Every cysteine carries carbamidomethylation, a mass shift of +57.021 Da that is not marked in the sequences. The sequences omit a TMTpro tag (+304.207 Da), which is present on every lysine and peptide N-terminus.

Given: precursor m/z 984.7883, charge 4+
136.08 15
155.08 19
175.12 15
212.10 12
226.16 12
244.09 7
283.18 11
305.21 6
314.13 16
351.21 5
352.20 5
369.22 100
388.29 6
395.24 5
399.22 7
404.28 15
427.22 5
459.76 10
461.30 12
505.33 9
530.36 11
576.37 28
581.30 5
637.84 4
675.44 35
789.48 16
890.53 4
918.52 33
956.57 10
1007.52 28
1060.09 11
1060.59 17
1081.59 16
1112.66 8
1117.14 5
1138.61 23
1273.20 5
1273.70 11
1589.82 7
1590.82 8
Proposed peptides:
* VTAVNEYGPGVPTDIPKPVLASDPLSEPDPPR (highly likely, 90%)
Calculated monoisotopic mass: 3935.1177 Da; Cleavages seen: 14 of 31; Source protein: Titin (Ttn, A2ASS6); Taxon: Mus musculus; Neutral mass: 3935.124 Da; Stretches of unproven order: P9-V11, P12-I15, P16-D23, P24-E27, P28-D29
Peak identities:
y1: 175.12
y3: 369.22
y5: 581.30
y9: 1007.52
y17++: 1060.09
y21++: 1273.20
b1: 404.28
b2: 505.33
b3: 576.37
b4: 675.44
b5: 789.48
b6: 918.52
b7: 1081.59
b8: 1138.61
y3-H2O: 351.21
y3-NH3: 352.20
a6: 890.53
int. GP: 155.08
int. GPG: 212.10
int. NE: 244.09
int. PTD: 314.13
int. PTDI: 427.22
int. PK: 530.36
int. PTDIPK: 956.57
immonium Y: 136.08
intact tag: 305.21
y17++ isotope: 1060.59
y21++ isotope: 1273.70

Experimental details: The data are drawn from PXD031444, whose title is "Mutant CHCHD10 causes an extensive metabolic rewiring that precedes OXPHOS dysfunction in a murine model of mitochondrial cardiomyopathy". Sampled organism(s): Mus musculus. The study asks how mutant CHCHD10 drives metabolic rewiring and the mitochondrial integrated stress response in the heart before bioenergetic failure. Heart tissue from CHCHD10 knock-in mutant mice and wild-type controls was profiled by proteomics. Experimental condition: material: heart. Protease: trypsin. The instrument in this experiment was Orbitrap Fusion Lumos; ions were fragmented by HCD.